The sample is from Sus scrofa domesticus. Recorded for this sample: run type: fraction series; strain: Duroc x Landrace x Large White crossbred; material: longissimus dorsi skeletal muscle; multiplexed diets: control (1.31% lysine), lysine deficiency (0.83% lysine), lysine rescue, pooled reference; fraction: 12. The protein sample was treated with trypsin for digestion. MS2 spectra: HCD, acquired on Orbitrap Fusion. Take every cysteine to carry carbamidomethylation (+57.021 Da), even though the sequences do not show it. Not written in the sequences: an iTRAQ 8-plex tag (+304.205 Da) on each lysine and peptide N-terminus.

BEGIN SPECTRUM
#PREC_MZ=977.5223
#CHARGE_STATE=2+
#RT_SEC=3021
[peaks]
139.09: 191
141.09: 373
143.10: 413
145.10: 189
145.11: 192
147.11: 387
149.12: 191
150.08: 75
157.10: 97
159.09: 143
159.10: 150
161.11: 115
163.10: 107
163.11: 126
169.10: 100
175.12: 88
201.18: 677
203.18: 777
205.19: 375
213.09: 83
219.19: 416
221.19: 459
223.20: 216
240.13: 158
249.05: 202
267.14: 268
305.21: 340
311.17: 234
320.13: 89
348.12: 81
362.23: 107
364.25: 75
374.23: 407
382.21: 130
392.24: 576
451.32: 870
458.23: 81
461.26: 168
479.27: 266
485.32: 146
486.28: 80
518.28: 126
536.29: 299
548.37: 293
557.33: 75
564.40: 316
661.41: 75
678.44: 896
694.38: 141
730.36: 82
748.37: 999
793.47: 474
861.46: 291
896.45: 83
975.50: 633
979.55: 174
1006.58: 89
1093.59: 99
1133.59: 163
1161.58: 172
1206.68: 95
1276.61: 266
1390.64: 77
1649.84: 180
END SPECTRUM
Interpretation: SSGPDLNWN(deam)NLK
How sure: 0.99
Not ruled out: n/a
Modifications: deamidation on N9
Molecular formula: C72[13C]14H136N22[15N]2O27
Share of listed intensity explained: 45%
Bonds covered: 10 of 11
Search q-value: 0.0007
Residues the ladder does not order: P4-D5
Fragment annotation: {"imm. W": 159.09, "int. PD": 213.09, "a1": 364.25, "b1": 392.24, "y1": 451.32, "b2-H2O": 461.26, "b2": 479.27, "b3-H2O": 518.28, "b3": 536.29, "y2": 564.40, "y3-NH3": 661.41, "y3": 678.44, "b5-H2O": 730.36, "b5": 748.37, "y4": 793.47, "b6": 861.46, "b7": 975.50, "y5": 979.55, "y6": 1093.59, "a8": 1133.59, "b8": 1161.58, "y7": 1206.68, "b9": 1276.61, "b10": 1390.64}